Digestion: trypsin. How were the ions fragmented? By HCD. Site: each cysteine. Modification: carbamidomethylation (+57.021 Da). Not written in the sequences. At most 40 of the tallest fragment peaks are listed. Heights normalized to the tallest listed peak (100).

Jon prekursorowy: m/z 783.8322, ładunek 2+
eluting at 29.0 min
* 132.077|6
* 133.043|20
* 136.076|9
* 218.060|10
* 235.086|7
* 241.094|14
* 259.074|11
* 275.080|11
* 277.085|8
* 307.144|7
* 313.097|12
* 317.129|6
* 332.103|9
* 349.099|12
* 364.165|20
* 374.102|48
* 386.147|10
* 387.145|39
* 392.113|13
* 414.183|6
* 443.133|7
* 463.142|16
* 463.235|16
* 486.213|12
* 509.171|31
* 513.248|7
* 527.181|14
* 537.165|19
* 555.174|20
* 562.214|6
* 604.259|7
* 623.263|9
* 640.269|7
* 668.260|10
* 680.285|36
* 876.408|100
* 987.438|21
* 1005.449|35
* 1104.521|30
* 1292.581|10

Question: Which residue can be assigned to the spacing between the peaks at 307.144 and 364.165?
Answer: With a residue mass of 57.021, glycine (G) matches the gap of 57.021.

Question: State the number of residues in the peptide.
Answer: A total of 15 residues.

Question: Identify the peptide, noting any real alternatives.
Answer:
- GGCGMVEPVGCVGCK, 0.99

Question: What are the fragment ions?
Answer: immonium C(cam) = 133.043, internal GC = 218.060, b3 = 275.080, y2 = 307.144, internal VGC = 317.129, b4 = 332.103, internal CGM = 349.099, y3 = 364.165, internal PVGC = 414.183, b5 = 463.142, y4 = 463.235, internal PVGCV = 513.248, b6 = 562.214, y5 = 623.263, y6 = 680.285, y8 = 876.408, y9-18 = 987.438, y9 = 1005.449, y10 = 1104.521, y12 = 1292.581

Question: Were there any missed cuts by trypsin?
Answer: None present.